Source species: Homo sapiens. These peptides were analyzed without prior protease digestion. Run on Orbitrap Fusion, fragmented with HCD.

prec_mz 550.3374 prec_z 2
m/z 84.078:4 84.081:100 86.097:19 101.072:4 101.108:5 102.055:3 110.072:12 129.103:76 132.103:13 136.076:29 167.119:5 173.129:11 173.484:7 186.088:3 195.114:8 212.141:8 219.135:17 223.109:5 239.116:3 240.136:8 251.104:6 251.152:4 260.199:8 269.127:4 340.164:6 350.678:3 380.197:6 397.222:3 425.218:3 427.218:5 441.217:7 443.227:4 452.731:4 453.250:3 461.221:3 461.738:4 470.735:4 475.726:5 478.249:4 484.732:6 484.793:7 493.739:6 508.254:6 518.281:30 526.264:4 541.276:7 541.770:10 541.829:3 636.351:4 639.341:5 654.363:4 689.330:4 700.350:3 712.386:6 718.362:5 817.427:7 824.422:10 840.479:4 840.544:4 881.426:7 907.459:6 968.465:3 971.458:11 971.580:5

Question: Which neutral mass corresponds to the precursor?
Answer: The calculation (m/z − 1.00728) × 2 returns 1098.660 Da.

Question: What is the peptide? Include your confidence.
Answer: KMTTHLKKL
Reliability: very strong

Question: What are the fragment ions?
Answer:
K-NH3 immonium: 84.081
L/I immonium: 86.097
a_1: 101.108
H immonium: 110.072
y_1: 132.103
b_4-NH3²⁺: 223.109
y_2: 260.199
b_8²⁺: 484.793
precursor-NH3²⁺: 541.829
b_6: 712.386
b_7: 840.479
y_7: 840.544
y_8: 971.580
Looks chimeric with: KM(ox)GQKEYSI, charge 2, m/z 550.28; its peaks: y_2 219.135, b_4 461.221, y_5 639.341, b_6 718.362, y_7 824.422, b_7 881.426, b_8 968.465, y_8 971.458